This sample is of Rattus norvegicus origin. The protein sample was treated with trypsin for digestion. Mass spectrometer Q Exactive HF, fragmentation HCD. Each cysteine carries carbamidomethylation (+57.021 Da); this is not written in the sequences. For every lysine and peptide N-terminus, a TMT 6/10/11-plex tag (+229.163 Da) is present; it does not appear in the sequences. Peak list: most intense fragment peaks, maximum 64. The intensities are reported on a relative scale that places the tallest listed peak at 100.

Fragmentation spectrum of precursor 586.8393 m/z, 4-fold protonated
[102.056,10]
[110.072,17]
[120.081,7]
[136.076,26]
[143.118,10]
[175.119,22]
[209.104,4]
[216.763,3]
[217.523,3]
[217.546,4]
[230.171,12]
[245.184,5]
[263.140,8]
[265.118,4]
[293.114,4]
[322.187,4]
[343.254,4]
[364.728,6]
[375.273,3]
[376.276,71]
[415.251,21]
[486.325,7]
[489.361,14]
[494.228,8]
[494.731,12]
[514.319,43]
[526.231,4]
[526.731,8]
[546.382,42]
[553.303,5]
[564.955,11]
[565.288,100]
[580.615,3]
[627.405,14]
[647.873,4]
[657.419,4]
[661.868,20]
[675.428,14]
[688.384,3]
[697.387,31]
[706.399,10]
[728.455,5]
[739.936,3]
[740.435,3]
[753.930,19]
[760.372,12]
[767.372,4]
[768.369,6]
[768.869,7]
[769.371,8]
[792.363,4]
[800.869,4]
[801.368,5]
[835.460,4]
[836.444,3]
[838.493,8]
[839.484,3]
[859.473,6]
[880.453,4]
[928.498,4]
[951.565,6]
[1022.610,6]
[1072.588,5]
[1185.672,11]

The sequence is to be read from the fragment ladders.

With a charge of 4+, the precursor at m/z 586.8393 amounts to 2343.328 Da as a neutral molecule.

Reading from the C-terminal end, the y series starts at water plus a proton (19.018):
y1 376.276: +357.258 = K(+229.16)
y2 489.361: +113.085 = L/I
y3 546.382: +57.021 = G
y4 675.428: +129.046 = E
y5 838.493: +163.065 = Y
y6 951.565: +113.072 = L/I
y7 1022.610: +71.045 = A
Beyond the last y ion, up to the whole peptide (MH+): 1321.73 = a gap that this step does not resolve

b series from the N-terminal end, starting value H+ (1.007):
b2 415.251: +414.244 = a gap (could be A + N, or G + Q, after taking off the terminal +229.16, in either order)
b3 514.319: +99.068 = V
b4 627.405: +113.086 = L/I
b5 728.455: +101.050 = T
b(n) 1072.588: +344.133 = a gap that this step does not resolve
b(n) 1185.672: +113.084 = L/I

Across the two ladders, b 1185.672 to the complement of y 1022.610: 137.06 = H

Together the steps give <414.244>VLT<344.133>LHALYEGLK, with each open stretch written as its mass. Mass does not tell L from I, so L stands for either.

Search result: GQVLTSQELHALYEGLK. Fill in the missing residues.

- [TMT6plex]-GQ: calculated 414.243, observed 414.244
- SQE: calculated 344.133, observed 344.133
The peptide's calculated mass is 2343.320 Da.

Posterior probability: 0.99
Ions assigned: 376.28 y1 | 489.36 y2 | 245.18 y2^2 | 546.38 y3 | 675.43 y4 | 838.49 y5 | 951.57 y6 | 1022.61 y7 | 859.47 y13^2 | 415.25 b2 | 514.32 b3 | 627.41 b4 | 728.46 b5 | 1072.59 b8 | 1185.67 b9 | 661.87 b10^2 | 697.39 b11^2 | 753.93 b12^2 | 835.46 b13^2 | 928.50 b15^2 | 657.42 y4-H2O | 688.38 b11-H2O^2 | 486.33 a3 | 209.10 int. HA | 265.12 int. YE-CO | 293.11 int. YE | 322.19 int. LHA | 102.06 imm(E) | 110.07 imm(H) | 136.08 imm(Y) | 230.17 tag ion